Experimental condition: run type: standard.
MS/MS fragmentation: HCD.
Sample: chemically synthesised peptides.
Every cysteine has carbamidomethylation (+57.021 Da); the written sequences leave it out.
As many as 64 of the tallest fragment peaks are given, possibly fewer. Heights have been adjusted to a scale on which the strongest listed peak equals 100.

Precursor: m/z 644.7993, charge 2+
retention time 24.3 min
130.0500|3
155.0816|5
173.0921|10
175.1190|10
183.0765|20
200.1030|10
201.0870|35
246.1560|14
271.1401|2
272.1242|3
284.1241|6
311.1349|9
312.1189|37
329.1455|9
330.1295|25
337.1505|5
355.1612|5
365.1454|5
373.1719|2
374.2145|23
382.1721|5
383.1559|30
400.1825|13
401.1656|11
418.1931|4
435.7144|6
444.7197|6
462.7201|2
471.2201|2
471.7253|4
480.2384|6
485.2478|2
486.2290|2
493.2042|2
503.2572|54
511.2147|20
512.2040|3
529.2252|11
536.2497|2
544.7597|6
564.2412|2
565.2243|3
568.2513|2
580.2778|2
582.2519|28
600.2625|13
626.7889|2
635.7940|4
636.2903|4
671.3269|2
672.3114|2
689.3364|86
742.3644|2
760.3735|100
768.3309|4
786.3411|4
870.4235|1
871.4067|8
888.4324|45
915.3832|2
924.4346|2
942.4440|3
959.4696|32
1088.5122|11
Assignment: EAEAQAWEQAR
Confidence: 0.99
Formula: C54H81N17O20
Precursor error: -0.3 ppm
Cleavages seen: 10 of 10
Observed mass: 1287.584 Da
What each peak is: a2 (173.0921), y1 (175.1190), b2-H2O (183.0765), internal AQ (200.1030), b2 (201.0870), y2 (246.1560), internal AQA (271.1401), internal AEA (272.1242), internal EAQ-H2O (311.1349), b3-H2O (312.1189), internal EAQ (329.1455), b3 (330.1295), a4 (373.1719), y3 (374.2145), b4-H2O (383.1559), internal AEAQ (400.1825), b4 (401.1656), y7-H2O^2 (435.7144), y7^2 (444.7197), y8-NH3^2 (471.7253), y8^2 (480.2384), y4-H2O (485.2478), y4-NH3 (486.2290), y4 (503.2572), b5-H2O (511.2147), b5-NH3 (512.2040), b5 (529.2252), y9-NH3^2 (536.2497), y9^2 (544.7597), y10^2 (580.2778), b6-H2O (582.2519), b6 (600.2625), p-H2O^2 (635.7940), p-NH3^2 (636.2903), y5-H2O (671.3269), y5-NH3 (672.3114), y5 (689.3364), y6-H2O (742.3644), y6 (760.3735), b7-H2O (768.3309), b7 (786.3411), y7-H2O (870.4235), y7-NH3 (871.4067), y7 (888.4324), b8 (915.3832), y8-NH3 (942.4440), y8 (959.4696), y9 (1088.5122)